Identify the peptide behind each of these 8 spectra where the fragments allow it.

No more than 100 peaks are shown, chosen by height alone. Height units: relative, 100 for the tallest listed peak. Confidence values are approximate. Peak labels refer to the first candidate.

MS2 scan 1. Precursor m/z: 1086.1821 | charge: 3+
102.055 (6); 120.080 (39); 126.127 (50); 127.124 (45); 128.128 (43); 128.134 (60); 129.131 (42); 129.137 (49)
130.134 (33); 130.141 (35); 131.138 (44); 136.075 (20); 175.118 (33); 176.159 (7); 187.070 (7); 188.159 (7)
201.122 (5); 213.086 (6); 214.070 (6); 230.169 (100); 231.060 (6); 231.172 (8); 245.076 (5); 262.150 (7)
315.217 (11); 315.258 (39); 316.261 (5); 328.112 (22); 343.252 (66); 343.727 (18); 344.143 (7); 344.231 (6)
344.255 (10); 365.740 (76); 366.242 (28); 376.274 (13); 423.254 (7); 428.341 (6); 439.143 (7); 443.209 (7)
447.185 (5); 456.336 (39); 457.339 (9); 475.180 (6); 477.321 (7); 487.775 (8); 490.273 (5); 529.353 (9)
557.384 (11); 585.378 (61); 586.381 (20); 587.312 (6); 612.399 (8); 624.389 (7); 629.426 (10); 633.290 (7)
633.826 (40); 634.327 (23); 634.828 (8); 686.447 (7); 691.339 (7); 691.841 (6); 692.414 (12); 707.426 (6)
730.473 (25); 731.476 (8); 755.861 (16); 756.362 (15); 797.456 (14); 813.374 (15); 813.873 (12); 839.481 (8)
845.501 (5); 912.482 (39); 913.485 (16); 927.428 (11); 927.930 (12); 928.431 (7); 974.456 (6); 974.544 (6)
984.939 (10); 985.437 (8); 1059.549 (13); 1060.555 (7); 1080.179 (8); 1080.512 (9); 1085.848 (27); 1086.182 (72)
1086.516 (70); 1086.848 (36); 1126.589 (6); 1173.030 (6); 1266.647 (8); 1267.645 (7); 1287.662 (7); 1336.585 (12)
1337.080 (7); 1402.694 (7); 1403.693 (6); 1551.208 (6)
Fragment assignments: y1 = 175.118 | y3 = 629.426 | y3++ = 315.217 | y4 = 730.473 | y4++ = 365.740 | y5 = 845.501 | y5++ = 423.254 | y6 = 974.544 | y6++ = 487.775 | y8 = 1266.647 | y8++ = 633.826 | y9++ = 691.339 | y10++ = 755.861 | y11++ = 813.374 | y13++ = 927.428 | y14++ = 984.939 | b1 = 343.252 | b2 = 456.336 | b3 = 585.378 | b5 = 797.456 | b6 = 912.482 | b7 = 1059.549 | b9 = 1287.662 | b10 = 1402.694 | y3-NH3 = 612.399 | a1 = 315.258 | a2 = 428.341 | a3 = 557.384 | prec+++ = 1085.848 | internal-PD = 213.086 | internal-DD = 231.060 | internal-DE = 245.076 | internal-PDD = 328.112 | internal-LDD = 344.143 | internal-PDDF = 475.180 | Imm-E = 102.055 | Imm-F = 120.080 | Imm-Y = 136.075 | whole tag = 230.169 | reporter = 126.127 | reporter = 127.124 | reporter = 128.128 | reporter = 128.134 | reporter = 129.131 | reporter = 129.137 | reporter = 130.134 | reporter = 130.141 | reporter = 131.138 | whole tag iso1 = 231.172 | a1 iso1 = 316.261 | y4++ iso1 = 366.242 | b2 iso1 = 457.339 | b3 iso1 = 586.381 | y8++ iso1 = 634.327 | y8++ iso2 = 634.828 | y9++ iso1 = 691.841 | y4 iso1 = 731.476 | y10++ iso1 = 756.362 | y11++ iso1 = 813.873 | b6 iso1 = 913.485 | y13++ iso1 = 927.930 | y13++ iso2 = 928.431 | y14++ iso1 = 985.437 | b7 iso1 = 1060.555 | prec+++ iso1 = 1086.182 | prec+++ iso2 = 1086.516 | prec+++ iso3 = 1086.848 | y8 iso1 = 1267.645 | b10 iso1 = 1403.693
Shortlist:
1. (tmt)-IIEPDDFLDDLDDEDYEEDTPK(tmt)R at M+1 - confident, 99%

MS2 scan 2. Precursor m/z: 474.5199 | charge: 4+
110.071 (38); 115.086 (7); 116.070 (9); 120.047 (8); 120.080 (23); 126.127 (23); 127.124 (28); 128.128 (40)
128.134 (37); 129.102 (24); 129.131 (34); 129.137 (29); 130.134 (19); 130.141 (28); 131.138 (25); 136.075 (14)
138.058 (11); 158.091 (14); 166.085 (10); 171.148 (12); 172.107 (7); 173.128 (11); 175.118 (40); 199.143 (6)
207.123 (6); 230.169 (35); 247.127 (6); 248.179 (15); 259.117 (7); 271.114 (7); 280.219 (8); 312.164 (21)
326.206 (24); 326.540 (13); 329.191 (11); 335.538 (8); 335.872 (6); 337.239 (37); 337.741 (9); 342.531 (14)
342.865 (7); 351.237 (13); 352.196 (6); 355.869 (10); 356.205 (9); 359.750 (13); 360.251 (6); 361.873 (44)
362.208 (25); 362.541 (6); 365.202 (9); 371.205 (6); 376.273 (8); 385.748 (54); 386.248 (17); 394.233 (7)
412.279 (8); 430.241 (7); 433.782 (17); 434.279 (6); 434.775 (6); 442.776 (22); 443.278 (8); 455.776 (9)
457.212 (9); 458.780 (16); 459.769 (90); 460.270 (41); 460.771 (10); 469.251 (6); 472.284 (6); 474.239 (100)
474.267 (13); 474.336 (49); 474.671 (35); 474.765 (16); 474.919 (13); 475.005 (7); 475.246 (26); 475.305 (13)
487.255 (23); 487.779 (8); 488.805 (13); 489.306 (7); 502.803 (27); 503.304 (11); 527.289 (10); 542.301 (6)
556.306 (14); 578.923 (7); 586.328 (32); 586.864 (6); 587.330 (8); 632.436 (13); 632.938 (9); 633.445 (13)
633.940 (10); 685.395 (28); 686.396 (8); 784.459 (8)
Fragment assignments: y1 = 175.118 | y3 = 329.191 | y4 = 430.241 | y5 = 487.255 | y6 = 586.328 | y7 = 685.395 | y8 = 784.459 | b2++ = 351.237 | b4++ = 487.779 | b5++ = 556.306 | b5+++ = 371.205 | y1-NH3 = 158.091 | y3-NH3 = 312.164 | y5-H2O = 469.251 | Imm-H = 110.071 | whole tag = 230.169 | reporter = 126.127 | reporter = 127.124 | reporter = 128.128 | reporter = 128.134 | reporter = 129.131 | reporter = 129.137 | reporter = 130.134 | reporter = 130.141 | reporter = 131.138 | y6 iso1 = 587.330 | y7 iso1 = 686.396
Shortlist:
1. (tmt)-K(tmt)NC(cam)P(ox)HVVVGTPGR - possible, 50%
2. (tmt)-K(tmt)NC(cam)PH(ox)VVVGTPGR - unlikely, 25%

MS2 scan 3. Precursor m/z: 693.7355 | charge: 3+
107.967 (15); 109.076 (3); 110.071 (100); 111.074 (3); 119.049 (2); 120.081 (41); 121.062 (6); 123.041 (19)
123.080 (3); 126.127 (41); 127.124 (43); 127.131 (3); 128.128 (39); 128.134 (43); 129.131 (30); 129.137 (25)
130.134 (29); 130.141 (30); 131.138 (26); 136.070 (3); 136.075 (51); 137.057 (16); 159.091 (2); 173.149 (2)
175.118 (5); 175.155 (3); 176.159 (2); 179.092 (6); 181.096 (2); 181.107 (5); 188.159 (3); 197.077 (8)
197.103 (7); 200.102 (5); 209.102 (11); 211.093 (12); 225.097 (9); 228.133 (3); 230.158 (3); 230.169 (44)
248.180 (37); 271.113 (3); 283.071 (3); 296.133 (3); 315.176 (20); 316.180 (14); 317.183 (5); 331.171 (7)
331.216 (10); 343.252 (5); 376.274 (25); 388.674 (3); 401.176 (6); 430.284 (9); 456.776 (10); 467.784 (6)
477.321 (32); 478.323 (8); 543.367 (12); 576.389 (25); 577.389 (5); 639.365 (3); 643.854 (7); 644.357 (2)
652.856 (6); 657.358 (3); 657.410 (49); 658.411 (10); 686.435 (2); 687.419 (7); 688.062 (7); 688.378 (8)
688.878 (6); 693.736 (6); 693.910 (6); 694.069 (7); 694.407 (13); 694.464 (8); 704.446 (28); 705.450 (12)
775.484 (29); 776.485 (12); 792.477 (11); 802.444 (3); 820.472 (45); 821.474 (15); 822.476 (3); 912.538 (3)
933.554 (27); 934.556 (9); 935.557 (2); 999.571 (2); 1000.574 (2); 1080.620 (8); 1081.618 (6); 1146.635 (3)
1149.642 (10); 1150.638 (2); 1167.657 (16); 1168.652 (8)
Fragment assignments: y1 = 376.274 | y2 = 477.321 | y3 = 576.389 | y4 = 704.446 | y5 = 775.484 | y6 = 912.538 | y6++ = 456.776 | y7 = 999.571 | y8 = 1146.635 | b1 = 331.216 | b2 = 430.284 | b3 = 543.367 | b4 = 657.410 | b5 = 820.472 | b6 = 933.554 | b7 = 1080.620 | b8 = 1167.657 | b9++ = 652.856 | b10++ = 688.378 | y2-H2O++ = 230.158 | y4-H2O = 686.435 | y4-NH3 = 687.419 | b8-H2O = 1149.642 | b9-H2O++ = 643.854 | a5 = 792.477 | prec-NH3+++ = 688.062 | prec+++ = 693.736 | internal-HA-CO = 181.107 | internal-SH-CO = 197.103 | internal-AQ = 200.102 | internal-HA = 209.102 | internal-SH = 225.097 | internal-LN = 228.133 | internal-SHA = 296.133 | Imm-H = 110.071 | Imm-F = 120.081 | Imm-Y = 136.075 | whole tag = 230.169 | reporter = 126.127 | reporter = 127.124 | reporter = 127.131 | reporter = 128.128 | reporter = 128.134 | reporter = 129.131 | reporter = 129.137 | reporter = 130.134 | reporter = 130.141 | reporter = 131.138 | Imm-H iso1 = 111.074 | y2 iso1 = 478.323 | y3 iso1 = 577.389 | b9-H2O++ iso1 = 644.357 | b4 iso1 = 658.411 | b10++ iso1 = 688.878 | prec+++ iso1 = 694.069 | prec+++ iso2 = 694.407 | y4 iso1 = 705.450 | y5 iso1 = 776.485 | b5 iso1 = 821.474 | b5 iso2 = 822.476 | b6 iso1 = 934.556 | b6 iso2 = 935.557 | y7 iso1 = 1000.574 | b7 iso1 = 1081.618 | b8-H2O iso1 = 1150.638 | b8 iso1 = 1168.652
Shortlist:
1. (tmt)-TVLNYIFSHAQVTK(tmt) - confident, 99%

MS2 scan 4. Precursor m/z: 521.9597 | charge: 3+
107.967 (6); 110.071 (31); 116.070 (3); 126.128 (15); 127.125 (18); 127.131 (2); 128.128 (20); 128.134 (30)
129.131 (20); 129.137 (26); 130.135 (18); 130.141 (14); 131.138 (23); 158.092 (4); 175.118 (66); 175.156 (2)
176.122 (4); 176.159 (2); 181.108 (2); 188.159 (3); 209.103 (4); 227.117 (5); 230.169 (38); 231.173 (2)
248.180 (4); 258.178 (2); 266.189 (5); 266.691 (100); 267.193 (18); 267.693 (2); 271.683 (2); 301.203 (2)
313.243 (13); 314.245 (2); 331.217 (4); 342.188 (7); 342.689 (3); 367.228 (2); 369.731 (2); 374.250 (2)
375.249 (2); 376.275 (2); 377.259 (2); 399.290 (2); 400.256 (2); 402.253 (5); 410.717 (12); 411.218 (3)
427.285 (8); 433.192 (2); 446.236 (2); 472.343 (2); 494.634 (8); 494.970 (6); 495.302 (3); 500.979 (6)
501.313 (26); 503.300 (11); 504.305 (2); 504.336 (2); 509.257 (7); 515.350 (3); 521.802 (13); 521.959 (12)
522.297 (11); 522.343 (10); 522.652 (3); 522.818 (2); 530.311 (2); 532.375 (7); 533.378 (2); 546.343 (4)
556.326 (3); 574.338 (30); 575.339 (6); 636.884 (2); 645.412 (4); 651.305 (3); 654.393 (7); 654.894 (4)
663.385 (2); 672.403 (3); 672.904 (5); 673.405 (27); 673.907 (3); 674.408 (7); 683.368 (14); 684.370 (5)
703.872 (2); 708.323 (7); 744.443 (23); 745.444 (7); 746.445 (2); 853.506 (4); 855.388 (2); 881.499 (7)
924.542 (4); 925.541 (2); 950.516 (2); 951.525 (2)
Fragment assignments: y1 = 175.118 | y2 = 532.375 | y2++ = 266.691 | y3 = 683.368 | y3++ = 342.188 | y4++ = 410.717 | y5++ = 446.236 | b1 = 331.217 | b2 = 402.253 | b3 = 503.300 | b4 = 574.338 | b5 = 673.405 | b6 = 744.443 | b7 = 881.499 | y1-NH3 = 158.092 | y2-NH3 = 515.350 | y2-NH3++ = 258.178 | b4-H2O = 556.326 | a4 = 546.343 | a5 = 645.412 | a7 = 853.506 | prec+++ = 521.959 | internal-AH-CO = 181.108 | internal-AH = 209.103 | internal-C(triox)K(tmt) = 509.257 | Imm-H = 110.071 | whole tag = 230.169 | reporter = 126.128 | reporter = 127.125 | reporter = 127.131 | reporter = 128.128 | reporter = 128.134 | reporter = 129.131 | reporter = 129.137 | reporter = 130.135 | reporter = 130.141 | reporter = 131.138 | y1 iso1 = 176.122 | whole tag iso1 = 231.173 | y2++ iso1 = 267.193 | y2++ iso2 = 267.693 | y3++ iso1 = 342.689 | y4++ iso1 = 411.218 | b3 iso1 = 504.305 | prec+++ iso1 = 522.297 | y2 iso1 = 533.378 | b4 iso1 = 575.339 | b5 iso1 = 674.408 | y3 iso1 = 684.370 | b6 iso1 = 745.444 | b6 iso2 = 746.445
Shortlist:
1. (tmt)-TATAVAHC(triox)K(tmt)R - probable, 90%

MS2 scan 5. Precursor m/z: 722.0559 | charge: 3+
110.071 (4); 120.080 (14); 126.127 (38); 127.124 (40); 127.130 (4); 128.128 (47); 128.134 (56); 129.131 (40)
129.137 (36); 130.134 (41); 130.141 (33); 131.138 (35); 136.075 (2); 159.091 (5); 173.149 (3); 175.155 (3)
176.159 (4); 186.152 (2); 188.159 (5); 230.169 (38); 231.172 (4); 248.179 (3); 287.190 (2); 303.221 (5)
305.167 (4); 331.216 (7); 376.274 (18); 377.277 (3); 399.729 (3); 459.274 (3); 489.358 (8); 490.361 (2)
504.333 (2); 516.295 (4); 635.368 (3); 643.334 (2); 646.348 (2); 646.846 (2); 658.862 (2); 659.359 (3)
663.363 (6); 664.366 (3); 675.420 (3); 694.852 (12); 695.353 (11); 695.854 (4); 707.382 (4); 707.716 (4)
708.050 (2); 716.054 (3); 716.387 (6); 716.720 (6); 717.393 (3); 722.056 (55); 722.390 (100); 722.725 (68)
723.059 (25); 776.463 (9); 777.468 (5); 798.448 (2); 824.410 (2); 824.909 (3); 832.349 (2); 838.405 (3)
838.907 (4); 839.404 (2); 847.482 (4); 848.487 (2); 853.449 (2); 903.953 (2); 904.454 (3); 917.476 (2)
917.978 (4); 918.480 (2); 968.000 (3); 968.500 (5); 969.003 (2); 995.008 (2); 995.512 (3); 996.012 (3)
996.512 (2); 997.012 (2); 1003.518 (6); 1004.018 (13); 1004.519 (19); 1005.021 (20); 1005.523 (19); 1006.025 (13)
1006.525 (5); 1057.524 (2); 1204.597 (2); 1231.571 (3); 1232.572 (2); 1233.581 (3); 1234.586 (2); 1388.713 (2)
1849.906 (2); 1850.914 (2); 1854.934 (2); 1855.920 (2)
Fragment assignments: no ion series assigned
Shortlist: no reliable match

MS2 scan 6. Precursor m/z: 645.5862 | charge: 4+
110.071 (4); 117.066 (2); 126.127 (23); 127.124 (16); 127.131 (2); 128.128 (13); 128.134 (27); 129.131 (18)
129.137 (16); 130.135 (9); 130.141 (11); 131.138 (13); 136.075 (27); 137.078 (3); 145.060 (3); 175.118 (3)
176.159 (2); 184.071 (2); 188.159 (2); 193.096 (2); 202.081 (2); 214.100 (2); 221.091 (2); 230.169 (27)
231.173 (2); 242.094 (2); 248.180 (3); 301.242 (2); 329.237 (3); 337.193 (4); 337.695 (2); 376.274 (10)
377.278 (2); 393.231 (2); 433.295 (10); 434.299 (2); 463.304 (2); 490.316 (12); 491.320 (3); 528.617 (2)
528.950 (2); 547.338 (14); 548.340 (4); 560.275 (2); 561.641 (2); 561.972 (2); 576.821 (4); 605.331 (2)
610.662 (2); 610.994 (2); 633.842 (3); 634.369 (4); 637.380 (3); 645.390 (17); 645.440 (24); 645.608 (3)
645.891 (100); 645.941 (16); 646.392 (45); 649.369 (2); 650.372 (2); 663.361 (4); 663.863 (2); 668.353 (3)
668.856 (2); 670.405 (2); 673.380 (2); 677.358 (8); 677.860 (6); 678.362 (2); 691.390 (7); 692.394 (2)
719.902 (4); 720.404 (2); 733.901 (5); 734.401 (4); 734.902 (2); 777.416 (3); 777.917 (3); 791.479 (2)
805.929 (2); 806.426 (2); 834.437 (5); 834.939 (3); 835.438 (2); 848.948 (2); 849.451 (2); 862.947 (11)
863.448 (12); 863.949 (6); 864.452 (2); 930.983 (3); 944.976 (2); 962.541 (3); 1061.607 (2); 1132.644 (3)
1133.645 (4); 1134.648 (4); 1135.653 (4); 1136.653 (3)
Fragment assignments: y1 = 376.274 | y2 = 433.295 | y3 = 490.316 | y4 = 547.338 | y5 = 634.369 | y6 = 691.390 | b1 = 393.231 | b8++ = 576.821 | b9++ = 605.331 | b10++ = 633.842 | b11++ = 677.358 | b12++ = 733.901 | b13++ = 777.416 | b14++ = 805.929 | b15++ = 834.437 | b16++ = 862.947 | y6-H2O = 673.380 | y6-H2O++ = 337.193 | b11-H2O++ = 668.353 | internal-GS-CO = 117.066 | internal-GS = 145.060 | internal-GSG-H2O = 184.071 | internal-GY-CO = 193.096 | internal-GSG = 202.081 | internal-GY = 221.091 | Imm-Y = 136.075 | whole tag = 230.169 | reporter = 126.127 | reporter = 127.124 | reporter = 127.131 | reporter = 128.128 | reporter = 128.134 | reporter = 129.131 | reporter = 129.137 | reporter = 130.135 | reporter = 130.141 | reporter = 131.138 | Imm-Y iso1 = 137.078 | whole tag iso1 = 231.173 | y6-H2O++ iso1 = 337.695 | y1 iso1 = 377.278 | y2 iso1 = 434.299 | y3 iso1 = 491.320 | y4 iso1 = 548.340 | b11-H2O++ iso1 = 668.856 | b11++ iso1 = 677.860 | b11++ iso2 = 678.362 | y6 iso1 = 692.394 | b12++ iso1 = 734.401 | b12++ iso2 = 734.902 | b13++ iso1 = 777.917 | b14++ iso1 = 806.426 | b15++ iso1 = 834.939 | b15++ iso2 = 835.438 | b16++ iso1 = 863.448 | b16++ iso2 = 863.949 | b16++ iso3 = 864.452
Shortlist:
1. (tmt)-YGSGGGSK(tmt)GGSISGGGYGSGGGK(tmt) at M+1 - confident, 99%

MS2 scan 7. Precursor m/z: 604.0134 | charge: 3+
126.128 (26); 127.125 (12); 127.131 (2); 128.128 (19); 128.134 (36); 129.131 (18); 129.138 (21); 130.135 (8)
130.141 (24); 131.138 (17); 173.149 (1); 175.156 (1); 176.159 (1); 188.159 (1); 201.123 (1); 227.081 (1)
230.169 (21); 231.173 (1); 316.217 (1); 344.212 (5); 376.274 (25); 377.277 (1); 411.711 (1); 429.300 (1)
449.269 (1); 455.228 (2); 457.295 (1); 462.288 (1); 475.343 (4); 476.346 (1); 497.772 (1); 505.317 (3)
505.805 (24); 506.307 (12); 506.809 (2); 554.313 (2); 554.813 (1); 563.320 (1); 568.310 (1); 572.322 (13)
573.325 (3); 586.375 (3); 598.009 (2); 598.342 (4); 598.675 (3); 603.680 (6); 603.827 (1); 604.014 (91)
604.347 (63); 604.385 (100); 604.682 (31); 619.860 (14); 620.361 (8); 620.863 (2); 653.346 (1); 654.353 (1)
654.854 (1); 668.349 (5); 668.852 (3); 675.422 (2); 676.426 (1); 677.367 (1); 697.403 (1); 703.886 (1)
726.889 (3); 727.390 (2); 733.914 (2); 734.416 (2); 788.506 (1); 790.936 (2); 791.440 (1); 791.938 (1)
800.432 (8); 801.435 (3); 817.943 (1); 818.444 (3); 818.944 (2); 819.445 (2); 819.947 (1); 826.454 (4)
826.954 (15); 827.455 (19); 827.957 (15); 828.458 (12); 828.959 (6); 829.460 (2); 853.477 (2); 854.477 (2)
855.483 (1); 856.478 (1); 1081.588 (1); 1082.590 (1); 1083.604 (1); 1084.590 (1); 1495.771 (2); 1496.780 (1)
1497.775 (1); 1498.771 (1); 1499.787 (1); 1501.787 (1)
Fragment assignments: no ion series assigned
Shortlist: unidentified

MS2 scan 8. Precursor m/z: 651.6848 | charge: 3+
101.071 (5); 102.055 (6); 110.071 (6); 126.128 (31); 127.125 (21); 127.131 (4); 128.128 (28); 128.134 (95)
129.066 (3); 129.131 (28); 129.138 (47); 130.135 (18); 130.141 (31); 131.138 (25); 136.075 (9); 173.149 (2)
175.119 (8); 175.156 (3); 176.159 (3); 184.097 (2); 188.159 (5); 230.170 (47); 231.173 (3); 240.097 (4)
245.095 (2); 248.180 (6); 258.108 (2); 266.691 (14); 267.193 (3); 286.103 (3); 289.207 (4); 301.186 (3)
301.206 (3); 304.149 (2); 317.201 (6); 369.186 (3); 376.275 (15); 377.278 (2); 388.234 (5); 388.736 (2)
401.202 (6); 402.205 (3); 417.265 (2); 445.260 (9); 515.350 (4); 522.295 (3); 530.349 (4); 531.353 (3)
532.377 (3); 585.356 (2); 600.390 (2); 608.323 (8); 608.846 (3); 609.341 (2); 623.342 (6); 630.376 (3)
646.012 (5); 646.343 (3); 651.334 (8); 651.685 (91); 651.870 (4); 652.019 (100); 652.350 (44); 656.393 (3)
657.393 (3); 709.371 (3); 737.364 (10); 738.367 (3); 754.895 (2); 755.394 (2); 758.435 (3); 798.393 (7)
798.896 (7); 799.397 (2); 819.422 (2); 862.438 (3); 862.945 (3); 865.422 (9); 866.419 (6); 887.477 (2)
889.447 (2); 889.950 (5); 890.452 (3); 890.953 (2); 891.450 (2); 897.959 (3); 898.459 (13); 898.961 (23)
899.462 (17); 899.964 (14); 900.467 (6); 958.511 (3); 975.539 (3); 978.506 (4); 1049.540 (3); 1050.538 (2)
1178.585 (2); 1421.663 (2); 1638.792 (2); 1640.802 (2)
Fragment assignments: y1 = 376.275 | y2 = 532.377 | y2++ = 266.691 | y4++ = 388.234 | y6 = 975.539 | y8++ = 608.846 | y10++ = 754.895 | b1 = 317.201 | b2 = 445.260 | b3 = 608.323 | b4 = 737.364 | b5 = 865.422 | b6 = 978.506 | b7 = 1049.540 | b8 = 1178.585 | b10 = 1421.663 | y2-NH3 = 515.350 | y3-NH3 = 630.376 | y4-NH3 = 758.435 | y5-NH3 = 887.477 | y6-NH3 = 958.511 | a1 = 289.207 | a2 = 417.265 | a4 = 709.371 | prec-NH3+++ = 646.012 | prec+++ = 651.685 | Imm-Q = 101.071 | Imm-E = 102.055 | Imm-Y = 136.075 | whole tag = 230.170 | reporter = 126.128 | reporter = 127.125 | reporter = 127.131 | reporter = 128.128 | reporter = 128.134 | reporter = 129.131 | reporter = 129.138 | reporter = 130.135 | reporter = 130.141 | reporter = 131.138 | whole tag iso1 = 231.173 | y2++ iso1 = 267.193 | y1 iso1 = 377.278 | y4++ iso1 = 388.736 | prec-NH3+++ iso1 = 646.343 | prec+++ iso1 = 652.019 | prec+++ iso2 = 652.350 | b4 iso1 = 738.367 | y10++ iso1 = 755.394 | b5 iso1 = 866.419 | b7 iso1 = 1050.538
Shortlist:
1. (tmt)-SQYEQLAEQN(deam)RK(tmt) - confident, 99%

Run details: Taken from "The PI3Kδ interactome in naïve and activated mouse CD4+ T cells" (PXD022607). Source species: Mus musculus. Sample details: material: CD4+ T cell blasts; extract: streptavidin affinity purification; mixed: p110δ-AviTag vs control pull-down, unstimulated vs TCR-stimulated. Peptides were generated by digestion with trypsin. Run on Q Exactive Plus, fragmented with HCD.